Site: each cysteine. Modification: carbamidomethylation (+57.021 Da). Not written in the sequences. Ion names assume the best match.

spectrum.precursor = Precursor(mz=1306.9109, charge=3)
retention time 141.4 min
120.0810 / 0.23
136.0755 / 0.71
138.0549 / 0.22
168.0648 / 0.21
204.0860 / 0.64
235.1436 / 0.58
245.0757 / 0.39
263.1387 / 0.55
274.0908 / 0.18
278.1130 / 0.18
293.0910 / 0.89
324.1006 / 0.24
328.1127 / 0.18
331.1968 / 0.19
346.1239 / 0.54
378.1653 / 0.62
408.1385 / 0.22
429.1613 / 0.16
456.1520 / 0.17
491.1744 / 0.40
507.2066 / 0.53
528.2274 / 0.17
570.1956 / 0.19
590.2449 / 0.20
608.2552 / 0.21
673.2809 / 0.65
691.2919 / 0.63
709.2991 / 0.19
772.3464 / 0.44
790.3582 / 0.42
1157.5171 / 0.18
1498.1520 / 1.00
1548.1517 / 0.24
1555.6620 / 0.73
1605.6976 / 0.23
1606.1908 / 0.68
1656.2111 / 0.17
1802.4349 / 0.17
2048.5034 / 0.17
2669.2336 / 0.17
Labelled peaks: 331.20 -> y3 | 1498.15 -> y26^2+ | 1555.66 -> y27^2+ | 263.14 -> b2 | 378.17 -> b3 | 507.21 -> b4 | 608.26 -> b5 | 709.30 -> b6 | 590.24 -> b5-H2O | 691.29 -> b6-H2O | 790.36 -> b7-H2O | 235.14 -> a2 | 245.08 -> int(DE) | 328.11 -> int(DET-H2O) | 346.12 -> int(DET) | 408.14 -> int(YDE) | 120.08 -> imm(F) | 136.08 -> imm(Y)
Best candidate: VYDETTVDPNDEEVAYDEATDEFASYFNKQTSPK via the M+1 peak
Est. probability: 90%
Modifications: none
Theoretical neutral mass: 3916.6963 Da
Residues whose order the peaks leave open: V1-Y2, P9-T31, S32-K34

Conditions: The sample is from Homo sapiens. The sample was digested using trypsin. For these spectra the fragmentation method was HCD.